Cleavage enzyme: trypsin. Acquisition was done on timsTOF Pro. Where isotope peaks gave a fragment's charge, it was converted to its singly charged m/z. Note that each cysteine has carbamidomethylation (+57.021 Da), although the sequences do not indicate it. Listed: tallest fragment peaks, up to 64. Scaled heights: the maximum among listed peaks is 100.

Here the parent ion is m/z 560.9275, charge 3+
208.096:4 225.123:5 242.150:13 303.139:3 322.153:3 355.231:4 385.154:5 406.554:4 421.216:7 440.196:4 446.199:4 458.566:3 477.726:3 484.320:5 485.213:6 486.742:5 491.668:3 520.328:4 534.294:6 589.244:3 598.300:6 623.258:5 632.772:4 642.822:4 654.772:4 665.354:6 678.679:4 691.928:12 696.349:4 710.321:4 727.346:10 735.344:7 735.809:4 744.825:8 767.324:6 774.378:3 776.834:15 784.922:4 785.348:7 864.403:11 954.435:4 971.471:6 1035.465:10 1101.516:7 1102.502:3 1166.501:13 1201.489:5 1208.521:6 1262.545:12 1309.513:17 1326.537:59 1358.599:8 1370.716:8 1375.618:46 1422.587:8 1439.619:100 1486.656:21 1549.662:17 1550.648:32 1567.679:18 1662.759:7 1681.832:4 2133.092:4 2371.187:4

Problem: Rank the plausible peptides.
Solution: LQLCMGNHELYM[Oxidation]R (confidence 0.99)

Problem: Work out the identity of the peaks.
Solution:
322.153 → y2
485.213 → y3
598.300 → y4
727.346 → y5
864.403 → y6
1035.465 → y8
1166.501 → y9
1326.537 → y10
1439.619 → y11
1567.679 → y12
242.150 → b2
355.231 → b3
954.435 → b8
421.216 → y3-CH4SO
710.321 → y5-NH3
971.471 → y8-CH4SO
1102.502 → y9-CH4SO
1262.545 → y10-CH4SO
1309.513 → y10-NH3
654.772 → y10-H2O^2
1375.618 → y11-CH4SO
1422.587 → y11-NH3
1549.662 → y12-H2O
1550.648 → y12-NH3
225.123 → b2-NH3
744.825 → b12-H2O^2

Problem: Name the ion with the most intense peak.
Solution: At m/z 1439.619: y11, corresponding to the last 11 residues (LCMGNHELYMR), charge 1+.